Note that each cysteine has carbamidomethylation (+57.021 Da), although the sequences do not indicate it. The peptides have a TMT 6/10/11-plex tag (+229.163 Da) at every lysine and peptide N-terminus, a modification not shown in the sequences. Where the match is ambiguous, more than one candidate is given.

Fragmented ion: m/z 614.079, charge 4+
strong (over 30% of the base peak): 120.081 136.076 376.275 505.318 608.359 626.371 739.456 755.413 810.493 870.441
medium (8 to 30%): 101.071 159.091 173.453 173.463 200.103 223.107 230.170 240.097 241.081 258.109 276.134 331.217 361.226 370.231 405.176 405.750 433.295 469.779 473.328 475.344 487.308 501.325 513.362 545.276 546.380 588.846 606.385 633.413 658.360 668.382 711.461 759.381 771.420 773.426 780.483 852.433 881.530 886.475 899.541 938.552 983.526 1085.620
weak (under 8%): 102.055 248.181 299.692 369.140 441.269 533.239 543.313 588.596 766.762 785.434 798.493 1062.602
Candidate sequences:
#1 TPPTLAQFQEQIDSYEK: 99%
Modifications: only the fixed ones
Elemental formula: C105[13C]8H175N23[15N]2O35
Explained intensity: 65%
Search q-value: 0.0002
Source protein: Dynein axonemal heavy chain 17 (DNAH17, Q9UFH2)
Position in protein: 1028-1044
Precursor neutral mass: 2452.287 Da
Order taken from the database: P2-T4, Q9-Q11
Identified fragments: immonium Q = 101.071, immonium E = 102.055, immonium F = 120.081, immonium Y = 136.076, int(AQ) = 200.103, intact tag = 230.170, int(QE-H2O) = 240.097, int(QE) = 258.109, int(QF) = 276.134, b1 = 331.217, y1 = 376.275, int(FQE) = 405.176, y2-H2O = 487.308, y2 = 505.318, int(QFQE) = 533.239, b4-H2O = 608.359, b4 = 626.371, int(PTLAQF) = 658.360, y3 = 668.382, b5 = 739.456, y4 = 755.413, b6 = 810.493, y5-H2O = 852.433, y5 = 870.441, b7 = 938.552, y6 = 983.526, b8 = 1085.620
Another precursor seems to contribute: TGLPLSTYFSAVK, 3+, precursor 614.70. Ions: y2 = 475.344, b3 = 501.325, y3 = 546.380, y4 = 633.413, b5 = 711.461, y5 = 780.483, b6 = 798.493, b7 = 899.541, b8 = 1062.602

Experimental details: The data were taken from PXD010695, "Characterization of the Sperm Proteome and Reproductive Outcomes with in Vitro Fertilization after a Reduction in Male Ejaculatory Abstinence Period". The sample material stems from Homo sapiens. Sample conditions: material: sperm from semen; clinical group: normal. The digesting enzyme was trypsin. Instrument used: Orbitrap Fusion. Fragmentation used: HCD.